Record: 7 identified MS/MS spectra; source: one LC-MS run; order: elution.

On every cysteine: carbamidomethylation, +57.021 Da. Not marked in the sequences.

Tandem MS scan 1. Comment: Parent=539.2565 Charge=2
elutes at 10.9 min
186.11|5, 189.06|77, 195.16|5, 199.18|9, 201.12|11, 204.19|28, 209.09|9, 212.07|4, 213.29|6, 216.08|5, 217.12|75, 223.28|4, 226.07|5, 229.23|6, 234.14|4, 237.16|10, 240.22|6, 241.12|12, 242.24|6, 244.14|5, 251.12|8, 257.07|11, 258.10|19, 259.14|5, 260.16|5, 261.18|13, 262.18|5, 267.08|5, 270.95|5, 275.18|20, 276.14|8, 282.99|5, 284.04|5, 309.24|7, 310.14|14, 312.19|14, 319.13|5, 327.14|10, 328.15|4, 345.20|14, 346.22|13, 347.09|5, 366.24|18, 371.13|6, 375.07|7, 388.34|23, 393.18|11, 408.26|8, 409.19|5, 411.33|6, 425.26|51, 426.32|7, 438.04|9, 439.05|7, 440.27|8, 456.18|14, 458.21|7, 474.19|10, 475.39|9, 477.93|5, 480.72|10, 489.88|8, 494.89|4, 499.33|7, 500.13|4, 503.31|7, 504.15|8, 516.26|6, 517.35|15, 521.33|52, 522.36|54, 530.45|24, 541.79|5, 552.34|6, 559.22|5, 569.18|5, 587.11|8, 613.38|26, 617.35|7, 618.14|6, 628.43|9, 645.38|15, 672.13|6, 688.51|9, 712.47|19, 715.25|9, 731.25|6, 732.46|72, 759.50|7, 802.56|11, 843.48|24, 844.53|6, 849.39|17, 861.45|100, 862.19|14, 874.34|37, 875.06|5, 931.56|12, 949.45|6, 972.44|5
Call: SEESQEIQK
ID confidence: 99%
Annotation: 861.45 = y7, 189.06 = a2, 217.12 = b2, 732.46 = y6, 843.48 = y7-H2O, 530.45 = precursor-H2O²⁺, 388.34 = y3, 275.18 = y2, 645.38 = y5, 517.35 = y4, 931.56 = b8, 199.18 = b2-H2O, 499.33 = y4-H2O, 972.44 = y8-H2O

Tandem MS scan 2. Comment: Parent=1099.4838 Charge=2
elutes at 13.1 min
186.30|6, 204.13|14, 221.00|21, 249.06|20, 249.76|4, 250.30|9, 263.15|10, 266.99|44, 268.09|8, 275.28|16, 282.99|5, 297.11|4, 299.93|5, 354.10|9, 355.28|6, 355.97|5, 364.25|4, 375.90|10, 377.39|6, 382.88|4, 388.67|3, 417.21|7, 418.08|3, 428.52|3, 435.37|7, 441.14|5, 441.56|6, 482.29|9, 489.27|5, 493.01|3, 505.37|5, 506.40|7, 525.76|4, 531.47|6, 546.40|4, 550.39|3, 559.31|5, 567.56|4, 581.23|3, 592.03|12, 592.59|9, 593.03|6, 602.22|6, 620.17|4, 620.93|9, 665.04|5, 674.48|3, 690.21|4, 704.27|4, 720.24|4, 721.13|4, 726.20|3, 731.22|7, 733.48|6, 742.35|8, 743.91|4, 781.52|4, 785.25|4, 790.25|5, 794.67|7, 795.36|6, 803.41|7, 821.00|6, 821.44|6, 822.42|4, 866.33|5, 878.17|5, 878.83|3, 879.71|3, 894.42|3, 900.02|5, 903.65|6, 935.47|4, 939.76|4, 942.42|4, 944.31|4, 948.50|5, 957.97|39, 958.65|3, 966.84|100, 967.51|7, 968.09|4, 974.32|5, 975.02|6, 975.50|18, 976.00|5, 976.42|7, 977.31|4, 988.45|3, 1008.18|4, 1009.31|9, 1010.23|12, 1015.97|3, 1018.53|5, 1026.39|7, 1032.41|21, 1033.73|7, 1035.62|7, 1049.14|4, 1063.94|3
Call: EHPAGGASGEDASGPGTQSETAGK
ID confidence: 99%
Annotation: 966.84 = y22²⁺, 266.99 = b2, 1032.41 = y11, 249.06 = b2-H2O, 975.50 = y10, 275.28 = y3, 204.13 = y2, 592.03 = y6 or a7, 803.41 = y8-H2O, 417.21 = b4-H2O, 821.44 = y8, 602.22 = b7-H2O, 505.37 = y5, 620.17 = b7, 364.25 = b3, 720.24 = y7

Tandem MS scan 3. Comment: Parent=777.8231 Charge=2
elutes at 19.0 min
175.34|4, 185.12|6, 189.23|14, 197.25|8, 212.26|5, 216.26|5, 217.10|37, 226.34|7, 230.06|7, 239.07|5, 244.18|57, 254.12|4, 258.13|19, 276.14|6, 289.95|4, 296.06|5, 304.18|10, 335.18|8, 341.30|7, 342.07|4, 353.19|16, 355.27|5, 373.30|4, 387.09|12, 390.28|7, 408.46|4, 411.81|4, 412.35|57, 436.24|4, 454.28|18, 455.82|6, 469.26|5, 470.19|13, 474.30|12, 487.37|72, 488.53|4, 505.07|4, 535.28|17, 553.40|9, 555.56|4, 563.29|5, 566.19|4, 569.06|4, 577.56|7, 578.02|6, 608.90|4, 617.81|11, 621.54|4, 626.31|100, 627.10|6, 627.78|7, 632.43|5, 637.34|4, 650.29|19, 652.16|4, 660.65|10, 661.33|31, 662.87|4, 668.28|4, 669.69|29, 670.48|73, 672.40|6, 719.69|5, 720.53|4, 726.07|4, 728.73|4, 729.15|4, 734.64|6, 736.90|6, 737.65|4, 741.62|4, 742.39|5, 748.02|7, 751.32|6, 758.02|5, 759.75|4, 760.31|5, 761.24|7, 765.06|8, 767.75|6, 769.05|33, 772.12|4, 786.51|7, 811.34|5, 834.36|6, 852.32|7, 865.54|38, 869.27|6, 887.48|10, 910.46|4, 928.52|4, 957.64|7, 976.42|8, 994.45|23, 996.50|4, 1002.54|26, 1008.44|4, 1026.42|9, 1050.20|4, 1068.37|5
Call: SESPCESQYPNEK
ID confidence: 99%
Annotation: 626.31 = y10²⁺, 487.37 = y4, 865.54 = y7, 217.10 = b2, 769.05 = precursor-H2O²⁺, 669.69 = y11²⁺, 994.45 = y8, 650.29 = y5, 258.13 = y2-H2O, 189.23 = a2, 470.19 = y4-NH3, 887.48 = b8-H2O, 304.18 = b3, 390.28 = y3, 1068.37 = b9, 469.26 = y4-H2O, 488.53 = y4 M+1

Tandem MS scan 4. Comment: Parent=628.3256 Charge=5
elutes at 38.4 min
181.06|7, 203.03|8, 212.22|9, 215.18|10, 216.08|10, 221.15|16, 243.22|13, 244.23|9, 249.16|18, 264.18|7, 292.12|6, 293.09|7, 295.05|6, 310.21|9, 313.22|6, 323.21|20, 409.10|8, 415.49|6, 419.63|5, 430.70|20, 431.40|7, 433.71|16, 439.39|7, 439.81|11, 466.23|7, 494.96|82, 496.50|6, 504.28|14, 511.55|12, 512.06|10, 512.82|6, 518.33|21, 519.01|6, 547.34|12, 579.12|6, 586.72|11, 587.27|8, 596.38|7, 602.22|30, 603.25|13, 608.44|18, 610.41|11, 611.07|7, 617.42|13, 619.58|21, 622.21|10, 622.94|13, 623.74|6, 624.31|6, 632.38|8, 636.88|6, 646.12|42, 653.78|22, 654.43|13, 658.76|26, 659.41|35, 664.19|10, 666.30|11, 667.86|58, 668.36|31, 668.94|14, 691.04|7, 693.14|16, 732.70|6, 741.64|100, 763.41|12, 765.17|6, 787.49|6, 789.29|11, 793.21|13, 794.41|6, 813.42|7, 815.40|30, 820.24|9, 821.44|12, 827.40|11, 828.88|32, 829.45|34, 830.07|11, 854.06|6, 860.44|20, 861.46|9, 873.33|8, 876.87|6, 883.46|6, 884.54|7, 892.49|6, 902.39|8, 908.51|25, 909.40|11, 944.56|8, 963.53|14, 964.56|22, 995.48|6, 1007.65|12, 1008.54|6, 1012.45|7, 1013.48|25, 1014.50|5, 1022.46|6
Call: GRRPTTPAPTPTTPPQPPDPSKPPPGPMQH
ID confidence: 99%
Annotation: 741.64 = y14²⁺, 494.96 = y9²⁺, 667.86 = b13²⁺, 828.88 = b16²⁺, 518.33 = b10²⁺, 860.44 = y8, 617.42 = b12²⁺, 763.41 = y7, 666.30 = y6, 512.06 = y4, 861.46 = y8 M+1, 902.39 = y17²⁺, 854.06 = y16²⁺, 765.17 = b15²⁺

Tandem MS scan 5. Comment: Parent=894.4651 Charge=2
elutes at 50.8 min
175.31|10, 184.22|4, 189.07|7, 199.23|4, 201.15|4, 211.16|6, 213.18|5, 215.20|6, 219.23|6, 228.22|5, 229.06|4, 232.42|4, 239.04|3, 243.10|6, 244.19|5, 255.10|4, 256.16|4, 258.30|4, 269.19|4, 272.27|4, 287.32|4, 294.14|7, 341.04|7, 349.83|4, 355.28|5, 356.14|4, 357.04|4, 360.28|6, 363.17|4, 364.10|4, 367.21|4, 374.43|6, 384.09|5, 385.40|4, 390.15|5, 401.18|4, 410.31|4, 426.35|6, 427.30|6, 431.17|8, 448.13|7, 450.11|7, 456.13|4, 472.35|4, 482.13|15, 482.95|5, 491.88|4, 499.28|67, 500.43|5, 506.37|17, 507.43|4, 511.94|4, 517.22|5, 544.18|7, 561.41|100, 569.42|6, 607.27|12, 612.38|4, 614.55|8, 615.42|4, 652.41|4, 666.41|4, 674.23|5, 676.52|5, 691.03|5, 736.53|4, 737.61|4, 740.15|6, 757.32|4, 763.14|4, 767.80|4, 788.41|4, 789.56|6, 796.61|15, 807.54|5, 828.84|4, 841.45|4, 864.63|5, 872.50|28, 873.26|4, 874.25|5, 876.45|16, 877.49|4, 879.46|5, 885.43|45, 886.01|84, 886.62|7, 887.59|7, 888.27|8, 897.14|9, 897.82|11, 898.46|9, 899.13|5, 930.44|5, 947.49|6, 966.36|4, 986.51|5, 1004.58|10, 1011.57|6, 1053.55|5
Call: RVQDLTAGGITDIGSER
ID confidence: 99%
Annotation: 561.41 = y5, 499.28 = b4, 885.43 = precursor-H2O²⁺, 872.50 = y8-H2O, 506.37 = b10²⁺, 482.13 = b4-NH3, 1004.58 = y10, 175.31 = y1, 898.46 = b9, 431.17 = y4-NH3, 448.13 = y4, 947.49 = y9, 1011.57 = b10, 228.22 = a2, 500.43 = b4 M+1, 986.51 = y10-H2O, 482.95 = b4-NH3 M+1, 612.38 = b5, 367.21 = b3-NH3, 841.45 = b8

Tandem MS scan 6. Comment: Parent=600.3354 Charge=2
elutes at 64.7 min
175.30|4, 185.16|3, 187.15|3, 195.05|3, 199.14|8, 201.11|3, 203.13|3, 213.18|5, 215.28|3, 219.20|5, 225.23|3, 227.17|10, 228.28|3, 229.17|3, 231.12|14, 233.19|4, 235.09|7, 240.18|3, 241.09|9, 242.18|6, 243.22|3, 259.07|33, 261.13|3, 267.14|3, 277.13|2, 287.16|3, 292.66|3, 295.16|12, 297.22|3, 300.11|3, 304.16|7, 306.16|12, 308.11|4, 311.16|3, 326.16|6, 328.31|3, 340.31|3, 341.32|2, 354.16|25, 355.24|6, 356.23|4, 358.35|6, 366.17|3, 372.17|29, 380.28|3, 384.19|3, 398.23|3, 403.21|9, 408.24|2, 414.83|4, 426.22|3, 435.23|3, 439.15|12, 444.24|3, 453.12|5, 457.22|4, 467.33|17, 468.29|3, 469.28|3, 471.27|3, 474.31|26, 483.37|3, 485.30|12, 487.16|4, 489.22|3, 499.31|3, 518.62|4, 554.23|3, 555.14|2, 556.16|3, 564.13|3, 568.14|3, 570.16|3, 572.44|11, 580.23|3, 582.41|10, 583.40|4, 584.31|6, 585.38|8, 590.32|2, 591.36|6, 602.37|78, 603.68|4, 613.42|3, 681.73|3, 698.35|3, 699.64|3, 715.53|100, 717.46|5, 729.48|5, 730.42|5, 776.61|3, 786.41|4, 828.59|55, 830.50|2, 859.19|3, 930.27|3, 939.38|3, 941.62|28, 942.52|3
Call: EELLIQAVER
ID confidence: 99%
Annotation: 715.53 = y6, 602.37 = y5, 828.59 = y7, 259.07 = b2, 372.17 = b3, 941.62 = y8, 474.31 = y4, 354.16 = b3-H2O, 467.33 = b4-H2O, 231.12 = a2, 485.30 = b4, 403.21 = y3, 241.09 = b2-H2O, 585.38 = y5-NH3, 304.16 = y2, 584.31 = y5-H2O, 355.24 = b3-H2O M+1, 468.29 = b4-H2O M+1, 287.16 = y2-NH3, 942.52 = y8 M+1

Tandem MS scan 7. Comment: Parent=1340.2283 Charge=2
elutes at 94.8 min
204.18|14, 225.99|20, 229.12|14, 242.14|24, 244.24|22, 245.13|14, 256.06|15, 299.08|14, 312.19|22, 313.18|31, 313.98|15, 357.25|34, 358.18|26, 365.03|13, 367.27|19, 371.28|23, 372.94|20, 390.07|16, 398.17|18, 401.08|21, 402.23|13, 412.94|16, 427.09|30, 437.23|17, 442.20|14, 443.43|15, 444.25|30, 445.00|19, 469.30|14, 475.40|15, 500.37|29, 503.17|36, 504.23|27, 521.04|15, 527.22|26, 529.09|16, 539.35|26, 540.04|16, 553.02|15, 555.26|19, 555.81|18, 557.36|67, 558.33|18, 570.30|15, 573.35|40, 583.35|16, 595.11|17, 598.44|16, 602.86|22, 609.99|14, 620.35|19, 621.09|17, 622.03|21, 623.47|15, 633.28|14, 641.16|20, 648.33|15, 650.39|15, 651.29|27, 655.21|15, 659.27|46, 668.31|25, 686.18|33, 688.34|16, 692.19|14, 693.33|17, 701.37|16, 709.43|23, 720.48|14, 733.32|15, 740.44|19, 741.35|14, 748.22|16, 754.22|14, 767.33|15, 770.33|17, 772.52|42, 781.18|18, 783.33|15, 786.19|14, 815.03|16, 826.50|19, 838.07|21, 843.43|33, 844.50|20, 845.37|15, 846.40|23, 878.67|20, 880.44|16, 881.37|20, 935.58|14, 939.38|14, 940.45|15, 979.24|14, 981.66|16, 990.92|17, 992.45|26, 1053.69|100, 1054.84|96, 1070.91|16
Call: ESLDQIIVATPGLSSDPIALGVLQDK
ID confidence: 90%
Annotation: 1053.69 = y10, 659.27 = y6, 772.52 = y7, 573.35 = b5, 503.17 = y4, 843.43 = y8, 686.18 = b6, 427.09 = b4-H2O, 668.31 = b6-H2O, 312.19 = b3-H2O, 844.50 = y8 M+1, 881.37 = b8-NH3, 555.26 = b5-H2O, 880.44 = b8-H2O, 390.07 = y3

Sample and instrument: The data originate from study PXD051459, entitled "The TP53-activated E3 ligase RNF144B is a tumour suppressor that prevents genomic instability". The sample under study is from Mus musculus. Sample details: material: oncogene-expressing (E1A, HRas G12V) mouse embryonic fibroblasts; genotype: Rnf144b knockdown (shRNA); medium: DMEM with 10% FBS. The digestion used trypsin. Instrument used: Orbitrap Eclipse. Fragmentation used: HCD. Fragment masses are of low resolution, good to about 0.5 m/z.